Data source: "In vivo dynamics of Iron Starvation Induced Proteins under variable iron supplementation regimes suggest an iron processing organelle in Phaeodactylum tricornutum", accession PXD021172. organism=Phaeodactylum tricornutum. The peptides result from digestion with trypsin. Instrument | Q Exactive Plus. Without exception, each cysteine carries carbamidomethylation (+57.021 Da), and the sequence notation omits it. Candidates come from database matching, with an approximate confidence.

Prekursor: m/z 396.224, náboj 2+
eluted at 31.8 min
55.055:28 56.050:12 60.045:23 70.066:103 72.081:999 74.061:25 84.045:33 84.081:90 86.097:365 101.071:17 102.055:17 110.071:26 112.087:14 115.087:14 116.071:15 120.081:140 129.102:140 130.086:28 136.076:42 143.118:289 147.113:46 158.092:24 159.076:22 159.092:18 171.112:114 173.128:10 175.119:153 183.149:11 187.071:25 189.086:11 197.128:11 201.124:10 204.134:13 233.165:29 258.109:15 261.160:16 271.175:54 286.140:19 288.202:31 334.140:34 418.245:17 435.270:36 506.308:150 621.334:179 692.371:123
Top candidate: VADAFLR
Conf.: 0.99
Close rivals: -
Calculated monoisotopic mass: 790.4337 Da
Backbone bonds with an ion: 6 of 6
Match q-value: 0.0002
Protein: ABC1 atypical kinase-like domain-containing protein (PHATRDRAFT_bd474, B7S438)
Residues: 283-289
Precursor neutral mass: 790.433 Da
Residues whose order the peaks leave open: none
Peaks accounted for: [(175.119, "y1"), (288.202, "y2"), (435.270, "y3"), (506.308, "y4"), (621.334, "y5"), (692.371, "y6"), (171.112, "b2"), (286.140, "b3"), (158.092, "y1-17"), (271.175, "y2-17"), (418.245, "y3-17"), (143.118, "a2"), (159.076, "int AD-28"), (187.071, "int AD"), (233.165, "int FL-28"), (258.109, "int ADA"), (261.160, "int FL"), (334.140, "int DAF"), (72.081, "immonium V"), (86.097, "immonium L/I"), (112.087, "immonium R-17"), (120.081, "immonium F")]